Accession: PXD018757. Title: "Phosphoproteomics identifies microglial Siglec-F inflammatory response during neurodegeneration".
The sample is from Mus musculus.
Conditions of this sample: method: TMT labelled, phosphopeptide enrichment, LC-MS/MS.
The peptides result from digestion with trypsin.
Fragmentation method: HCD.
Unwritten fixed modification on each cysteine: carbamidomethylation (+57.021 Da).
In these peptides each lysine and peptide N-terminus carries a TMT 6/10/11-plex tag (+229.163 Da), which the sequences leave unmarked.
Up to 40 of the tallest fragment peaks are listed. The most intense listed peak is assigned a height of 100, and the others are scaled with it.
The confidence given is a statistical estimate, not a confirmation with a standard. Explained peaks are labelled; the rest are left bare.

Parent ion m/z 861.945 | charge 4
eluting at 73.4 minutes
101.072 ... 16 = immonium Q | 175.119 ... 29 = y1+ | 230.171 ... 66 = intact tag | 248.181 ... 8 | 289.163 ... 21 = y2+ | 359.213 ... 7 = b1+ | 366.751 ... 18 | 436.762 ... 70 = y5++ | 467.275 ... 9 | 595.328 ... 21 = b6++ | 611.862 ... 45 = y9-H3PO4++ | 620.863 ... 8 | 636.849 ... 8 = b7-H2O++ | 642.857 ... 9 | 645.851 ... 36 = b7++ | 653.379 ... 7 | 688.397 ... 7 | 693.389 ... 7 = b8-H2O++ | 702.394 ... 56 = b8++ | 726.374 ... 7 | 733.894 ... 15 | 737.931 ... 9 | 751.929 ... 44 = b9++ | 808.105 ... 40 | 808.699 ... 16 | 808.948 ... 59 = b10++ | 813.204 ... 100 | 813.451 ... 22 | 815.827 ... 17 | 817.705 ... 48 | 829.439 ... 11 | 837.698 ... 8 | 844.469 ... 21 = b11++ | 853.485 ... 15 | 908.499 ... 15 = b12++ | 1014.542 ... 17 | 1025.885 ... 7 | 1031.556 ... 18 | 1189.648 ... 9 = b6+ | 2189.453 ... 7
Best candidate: EEQKSETLVNAQQT(+79.97)PLGT(+79.97)PKENR [99%]
Calculated monoisotopic mass: 3443.7307 Da
Share of listed intensity explained: 56%
Bond coverage: 11 of 22
Protein match: Paralemmin-1 (Palm, Q9Z0P4)
Precursor neutral mass: 3443.751 Da
Order not fixed by the main ion series: E2-E6, Q13-T18, P19-E21